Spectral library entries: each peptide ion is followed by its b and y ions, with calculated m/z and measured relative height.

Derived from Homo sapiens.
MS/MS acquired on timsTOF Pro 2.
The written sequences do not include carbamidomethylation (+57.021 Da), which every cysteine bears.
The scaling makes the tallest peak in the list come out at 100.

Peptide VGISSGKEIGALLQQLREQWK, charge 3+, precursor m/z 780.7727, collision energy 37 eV
	333.192/40 (y2)
	357.213/33 (b4)
	494.272/43 (y7++)
	500.277/100 (b11++)
	501.267/33 (b6)
	556.819/34 (b12++)
	613.361/35 (b13++)
	614.844/36 (y9++)
	629.362/33 (b7)
	671.385/28 (y10++)
	706.904/27 (y11++)
	735.415/62 (y12++)
	741.420/33 (b15++)
	746.394/27 (y5)
	758.404/21 (b8)
	791.957/52 (y13++)
	856.478/33 (y14++)
	859.478/41 (y6)
	871.488/22 (b9)
	876.012/24 (b17++)
	920.526/28 (y15++)
	928.510/22 (b10)
	940.534/50 (b18++)
	949.036/37 (y16++)
	987.537/23 (y7)
	992.552/57 (y17++)
	999.547/20 (b11)
	1004.563/32 (b19++)
	1036.068/20 (y18++)
	1092.610/22 (y19++)
	1097.603/8 (b20++)
	1112.631/24 (b12)
	1115.596/52 (y8)
	1121.121/74 (y20++)
	1341.764/19 (y10)
	1469.822/23 (y12)
	1582.906/8 (y13)

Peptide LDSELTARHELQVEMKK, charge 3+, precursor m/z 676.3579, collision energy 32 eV
	316.150/53 (b3)
	438.255/76 (y7++)
	445.193/55 (b4)
	502.776/70 (y8++)
	576.786/68 (b10++)
	634.359/41 (y5)
	684.874/64 (y11++)
	697.357/48 (b12++)
	735.398/42 (y12++)
	762.418/56 (y6)
	791.940/55 (y13++)
	811.413/68 (b14++)
	856.462/10 (y14++)
	875.502/62 (y7)
	876.933/67 (b15++)
	886.463/29 (b8)
	899.978/100 (y15++)
	940.980/56 (b16++)
	957.491/57 (y16++)
	1004.544/37 (y8)
	1023.522/33 (b9)

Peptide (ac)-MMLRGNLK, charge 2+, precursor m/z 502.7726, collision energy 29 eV
	260.197/47 (y2)
	305.099/34 (b2)
	374.240/24 (y3)
	418.183/40 (b3)
	431.261/42 (y4)
	574.284/40 (b4)
	587.362/58 (y5)
	631.305/9 (b5)
	700.446/81 (y6)
	745.348/80 (b6)
	831.487/98 (y7)
	858.432/100 (b7)

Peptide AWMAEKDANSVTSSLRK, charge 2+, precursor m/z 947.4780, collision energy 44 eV
	258.124/100 (b2)
	389.164/63 (b3)
	503.330/13 (y4)
	589.244/79 (b5)
	691.410/61 (y6)
	832.366/79 (b7)
	903.403/62 (b8)
	1062.590/55 (y10)

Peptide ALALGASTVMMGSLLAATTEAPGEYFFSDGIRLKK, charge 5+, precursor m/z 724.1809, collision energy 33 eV
	369.250/100 (b4)
	426.271/47 (b5)
	497.308/30 (b6)
	685.388/78 (b8)
	714.498/55 (y6)
	784.456/61 (b9)
	828.941/14 (y14++)
	829.525/64 (y7)
	864.459/66 (y15++)
	928.981/70 (y16++)
	979.505/83 (y17++)
	1030.028/64 (y18++)
	1046.537/50 (b11)
	1063.626/96 (y9)
	1065.547/67 (y19++)
	1101.066/98 (y20++)
	1103.559/97 (b12)
	1157.608/52 (y21++)
	1190.591/73 (b13)
	1210.694/20 (y10)
	1214.150/58 (y22++)
	1351.697/17 (y25++)
	1416.759/19 (b15)

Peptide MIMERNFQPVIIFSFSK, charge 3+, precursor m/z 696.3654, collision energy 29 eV
	234.145/62 (y2)
	245.132/56 (b2)
	461.717/49 (b7++)
	468.245/46 (y4)
	505.215/51 (b4)
	519.305/69 (y9++)
	525.747/100 (b8++)
	615.314/33 (y5)
	623.807/100 (b10++)
	661.316/27 (b5)
	680.349/66 (b11++)
	728.398/60 (y6)
	775.359/12 (b6)
	841.482/75 (y7)
	921.982/66 (y15++)
	922.427/21 (b7)
	940.550/26 (y8)
	978.524/57 (y16++)
	1037.603/72 (y9)
	1050.486/35 (b8)
	1359.691/23 (b11)

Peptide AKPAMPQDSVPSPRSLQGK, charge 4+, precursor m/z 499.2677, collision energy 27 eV
	332.193/57 (y3)
	368.229/78 (b4)
	420.208/32 (b8++)
	485.277/89 (y9++)
	499.270/100 (b5)
	635.841/93 (y12++)
	699.870/76 (y13++)
	785.463/57 (y7)
	839.408/36 (b8)
	872.495/32 (y8)
	926.440/21 (b9)
	969.548/52 (y9)

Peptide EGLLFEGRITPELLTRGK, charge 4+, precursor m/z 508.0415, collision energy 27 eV
	287.687/76 (y5++)
	300.155/38 (b3)
	360.235/65 (y3)
	451.740/31 (b8++)
	457.277/84 (y8++)
	461.283/20 (y4)
	574.367/100 (y5)
	670.904/60 (y12++)
	671.854/53 (b12++)
	687.451/96 (y6)
	735.425/65 (y13++)
	808.960/64 (y14++)
	816.494/48 (y7)
	835.462/35 (b15++)
	913.547/47 (y8)
	1127.678/69 (y10)

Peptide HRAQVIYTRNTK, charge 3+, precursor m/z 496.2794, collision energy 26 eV
	247.135/79 (b4++)
	296.669/82 (b5++)
	353.211/56 (b6++)
	391.711/63 (y6++)
	448.253/34 (y7++)
	485.267/100 (b8++)
	493.263/62 (b4)
	518.305/58 (y4)
	592.331/32 (b5)
	619.352/58 (y5)
	620.339/81 (b10++)
	705.415/42 (b6)
	782.416/64 (y6)
	895.500/33 (y7)

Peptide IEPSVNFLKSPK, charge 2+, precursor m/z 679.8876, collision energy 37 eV
	243.134/40 (b2)
	244.166/35 (y2)
	331.198/54 (y3)
	459.293/40 (y4)
	572.377/29 (y5)
	640.330/42 (b6)
	719.445/58 (y6)
	833.488/77 (y7)
	932.556/45 (y8)
	1019.588/42 (y9)
	1115.609/43 (b10)
	1116.641/100 (y10)